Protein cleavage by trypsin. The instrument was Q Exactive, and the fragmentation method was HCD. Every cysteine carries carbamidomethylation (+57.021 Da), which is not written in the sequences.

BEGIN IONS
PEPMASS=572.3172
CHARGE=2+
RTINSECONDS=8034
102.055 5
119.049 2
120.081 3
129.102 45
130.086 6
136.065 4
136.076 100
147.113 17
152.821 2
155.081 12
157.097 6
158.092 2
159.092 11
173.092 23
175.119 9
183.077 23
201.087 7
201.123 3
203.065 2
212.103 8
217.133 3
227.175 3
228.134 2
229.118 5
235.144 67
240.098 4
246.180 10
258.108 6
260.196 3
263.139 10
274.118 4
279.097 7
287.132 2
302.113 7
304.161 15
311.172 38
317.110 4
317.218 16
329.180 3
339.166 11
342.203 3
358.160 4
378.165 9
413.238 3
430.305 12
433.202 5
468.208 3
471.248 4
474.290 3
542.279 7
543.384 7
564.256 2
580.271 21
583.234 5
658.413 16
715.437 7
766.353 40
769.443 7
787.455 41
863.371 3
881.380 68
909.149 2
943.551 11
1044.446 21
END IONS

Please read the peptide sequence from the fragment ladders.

The neutral mass calculated from the precursor m/z 572.3172 and charge 2+ is 1142.620 Da.

We read the y series from the C-terminus, starting from water plus a proton (19.018):
y1 147.113: +128.095 = K
y2 246.180: +99.067 = V
y3 317.218: +71.038 = A
y4 430.305: +113.087 = L/I
y5 543.384: +113.079 = L/I
y6 658.413: +115.029 = D
y7 787.455: +129.042 = E
y? 943.551: +156.096 = perhaps R, or G + V (order unknown)
Taking the last y ion from MH+ leaves 200.08 = perhaps A + E (order unknown)

For the b series, read from the N-terminus and start from a proton (1.007):
b2 201.087: +200.080 = perhaps A + E (order unknown)
b3 258.108: +57.021 = G

From b 258.108, y 787.455 and the neutral mass: 99.07 = V

Result: [200.080 Da]GVEDLLAVK, incomplete where a mass is shown. I and L are not distinguished.

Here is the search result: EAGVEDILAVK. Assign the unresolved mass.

The gap of 200.080 is EA, calculated 200.080.
Calculated mass 1142.618 Da; observed 1142.620 Da.

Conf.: high, 99%
Peak identities:
  147.113 y1
  246.180 y2
  317.218 y3
  430.305 y4
  543.384 y5
  658.413 y6
  787.455 y7
  943.551 y9
  201.087 b2
  258.108 b3
  129.102 y1-H2O
  130.086 y1-NH3
  769.443 y7-H2O
  183.077 b2-H2O
  240.098 b3-H2O
  339.166 b4-H2O
  468.208 b5-H2O
  583.234 b6-H2O
  102.055 a1
  173.092 a2
  228.134 internal AGV
  342.203 internal DIL
  358.160 internal EDI
  413.238 internal DILA
  471.248 internal EDIL
Probable second peptide in the scan: VYDWFEER [z=2] - y1 175.119, b2 263.139, y2 304.161, b3 378.165, y3 433.202, y4 580.271, y5 766.353, y6 881.380, y7 1044.446